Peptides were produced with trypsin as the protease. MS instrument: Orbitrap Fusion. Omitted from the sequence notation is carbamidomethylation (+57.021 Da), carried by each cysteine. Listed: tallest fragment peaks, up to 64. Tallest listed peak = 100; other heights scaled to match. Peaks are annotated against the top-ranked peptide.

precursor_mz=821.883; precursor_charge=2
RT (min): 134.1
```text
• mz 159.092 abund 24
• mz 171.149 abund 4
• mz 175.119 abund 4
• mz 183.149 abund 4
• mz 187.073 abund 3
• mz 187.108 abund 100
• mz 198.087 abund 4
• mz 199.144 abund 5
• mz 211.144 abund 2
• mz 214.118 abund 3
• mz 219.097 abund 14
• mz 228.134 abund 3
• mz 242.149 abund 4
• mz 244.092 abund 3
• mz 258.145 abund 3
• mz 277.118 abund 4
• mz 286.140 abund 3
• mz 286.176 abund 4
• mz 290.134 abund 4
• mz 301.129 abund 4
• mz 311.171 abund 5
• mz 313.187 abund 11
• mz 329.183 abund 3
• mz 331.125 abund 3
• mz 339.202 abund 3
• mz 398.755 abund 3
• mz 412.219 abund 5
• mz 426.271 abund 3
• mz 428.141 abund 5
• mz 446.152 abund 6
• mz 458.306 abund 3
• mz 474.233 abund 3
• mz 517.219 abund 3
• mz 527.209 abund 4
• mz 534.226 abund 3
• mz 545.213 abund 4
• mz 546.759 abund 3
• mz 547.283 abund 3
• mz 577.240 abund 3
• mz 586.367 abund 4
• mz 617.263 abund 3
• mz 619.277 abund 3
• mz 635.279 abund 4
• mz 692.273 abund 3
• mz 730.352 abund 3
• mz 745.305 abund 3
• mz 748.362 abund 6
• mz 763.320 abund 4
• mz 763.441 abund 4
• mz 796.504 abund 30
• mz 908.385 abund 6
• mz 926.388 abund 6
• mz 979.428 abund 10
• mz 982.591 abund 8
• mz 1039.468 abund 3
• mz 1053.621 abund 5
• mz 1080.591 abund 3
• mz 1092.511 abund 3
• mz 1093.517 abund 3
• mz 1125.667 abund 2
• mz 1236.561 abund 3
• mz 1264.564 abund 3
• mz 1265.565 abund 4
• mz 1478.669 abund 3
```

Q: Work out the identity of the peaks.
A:
219.10  y2 +AE
290.13  y3 +A
331.13  b4
446.15  b5 +D
545.21  b6 +V
763.32  b8 +FA
926.39  b9 +Y
1039.47  b10 +L
428.14  b5-18
527.21  b6-18
745.31  b8-18
908.39  b9-18
1236.56  b12-18
1478.67  b15-17

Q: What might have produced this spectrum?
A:
1. SGGEDVFAYLQSVAAE | 0.99

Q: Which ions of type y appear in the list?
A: y2 and y3.

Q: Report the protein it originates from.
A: Cytochrome c family protein (SPO0130, Q5LWT7, Ruegeria pomeroyi), residues 122 to 137.

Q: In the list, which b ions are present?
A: b4, b5, b6, b8, b9 and b10.

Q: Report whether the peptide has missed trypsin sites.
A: Zero missed sites.